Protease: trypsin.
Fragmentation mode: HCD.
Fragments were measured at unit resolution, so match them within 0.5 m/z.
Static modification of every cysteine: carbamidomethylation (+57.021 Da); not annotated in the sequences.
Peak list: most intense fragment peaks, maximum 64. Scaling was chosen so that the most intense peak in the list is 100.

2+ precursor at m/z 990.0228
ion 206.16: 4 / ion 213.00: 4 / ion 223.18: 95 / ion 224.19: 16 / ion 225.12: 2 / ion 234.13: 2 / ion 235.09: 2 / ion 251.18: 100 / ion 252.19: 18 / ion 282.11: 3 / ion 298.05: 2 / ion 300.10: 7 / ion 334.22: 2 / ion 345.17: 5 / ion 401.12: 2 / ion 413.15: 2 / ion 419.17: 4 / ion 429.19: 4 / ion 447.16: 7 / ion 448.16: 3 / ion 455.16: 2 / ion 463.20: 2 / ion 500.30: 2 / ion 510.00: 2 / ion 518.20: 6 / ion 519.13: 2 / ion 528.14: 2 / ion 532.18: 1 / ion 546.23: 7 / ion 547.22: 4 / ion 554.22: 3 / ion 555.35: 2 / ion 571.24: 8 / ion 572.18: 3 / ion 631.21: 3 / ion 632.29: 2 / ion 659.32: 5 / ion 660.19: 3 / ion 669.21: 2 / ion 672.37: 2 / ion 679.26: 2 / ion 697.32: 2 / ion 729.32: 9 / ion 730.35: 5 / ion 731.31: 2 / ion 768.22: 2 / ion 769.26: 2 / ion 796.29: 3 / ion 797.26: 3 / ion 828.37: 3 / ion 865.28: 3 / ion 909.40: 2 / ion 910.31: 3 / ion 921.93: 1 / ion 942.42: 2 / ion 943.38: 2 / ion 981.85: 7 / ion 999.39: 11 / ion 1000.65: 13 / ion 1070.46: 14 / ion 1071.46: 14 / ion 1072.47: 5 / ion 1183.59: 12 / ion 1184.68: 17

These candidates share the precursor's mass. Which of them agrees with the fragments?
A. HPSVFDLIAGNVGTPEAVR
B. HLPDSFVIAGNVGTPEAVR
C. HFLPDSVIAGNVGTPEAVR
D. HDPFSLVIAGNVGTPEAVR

The answer is B. In terms of matched b and y ions, the counts are 15 for A, 18 for B, 15 for C and 15 for D.

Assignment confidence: confident, 99%
Fragment ions:
345.17 y3
571.24 y5
672.37 y6
729.32 y7
828.37 y8
942.42 y9
999.39 y10
500.30 y10++
1070.46 y11
1183.59 y12
251.18 b2
463.20 b4
697.32 b6
796.29 b7
909.40 b8
554.22 y5-NH3
532.18 b5-H2O
679.26 b6-H2O
223.18 a2
669.21 a6
572.18 y5 isotope
730.35 y7 isotope